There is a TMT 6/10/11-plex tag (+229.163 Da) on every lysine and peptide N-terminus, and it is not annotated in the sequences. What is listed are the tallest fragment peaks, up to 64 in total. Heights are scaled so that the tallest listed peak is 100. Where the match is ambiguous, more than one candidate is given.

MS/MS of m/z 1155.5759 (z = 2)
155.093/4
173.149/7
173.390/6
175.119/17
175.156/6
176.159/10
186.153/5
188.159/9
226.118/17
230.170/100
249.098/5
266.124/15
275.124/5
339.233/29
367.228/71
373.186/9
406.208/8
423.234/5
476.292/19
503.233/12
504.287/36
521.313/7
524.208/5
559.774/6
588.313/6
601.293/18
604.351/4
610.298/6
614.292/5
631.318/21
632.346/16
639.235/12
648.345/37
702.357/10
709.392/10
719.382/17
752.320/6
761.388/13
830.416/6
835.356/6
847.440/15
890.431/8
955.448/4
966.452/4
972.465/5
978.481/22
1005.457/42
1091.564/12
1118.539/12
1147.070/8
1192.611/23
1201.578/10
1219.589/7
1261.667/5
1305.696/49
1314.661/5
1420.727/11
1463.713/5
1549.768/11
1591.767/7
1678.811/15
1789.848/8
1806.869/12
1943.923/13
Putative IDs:
  HHQEEDITIMQAPQFTR	0.99
Mods: only the fixed ones | Formula: C97[13C]4H157N28[15N]O31S | Error: -2.3 ppm | Intensity explained: 85% | Bond coverage: 14 of 16 | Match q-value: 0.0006 | Species: Drosophila melanogaster | Order not fixed by the main ion series: P13-Q14, F15-T16
Annotated peaks:
175.119: y_1
423.234: y_3
648.345: y_5
719.382: y_6
847.440: y_7
978.481: y_8
1091.564: y_9
1192.611: y_10
1305.696: y_11
1420.727: y_12
1549.768: y_13
1678.811: y_14
1806.869: y_15
1943.923: y_16
972.465: y_16++
367.228: b_1
504.287: b_2
632.346: b_3
761.388: b_4
890.431: b_5
1005.457: b_6
1118.539: b_7
1219.589: b_8
610.298: b_8++
1463.713: b_10
1591.767: b_11
406.208: y_3-NH3
631.318: y_5-NH3
702.357: y_6-NH3
830.416: y_7-NH3
1789.848: y_15-NH3
1201.578: b_8-H2O
601.293: b_8-H2O++
1314.661: b_9-H2O
339.233: a_1
476.292: a_2
604.351: a_3
1147.070: precursor-NH3++
226.118: internal PQ
266.124: internal HQ
373.186: internal PQF
524.208: internal HQEE
230.170: tag ion

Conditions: Origin (species): Drosophila melanogaster. Experimental condition: run type: fraction series; strain: w1118; material: thorax (skeletal muscle), male; mixed conditions: age 1 week and 8 weeks; fraction: 7. For digestion, trypsin was used. Acquisition details: instrument Orbitrap Fusion, fragmentation HCD.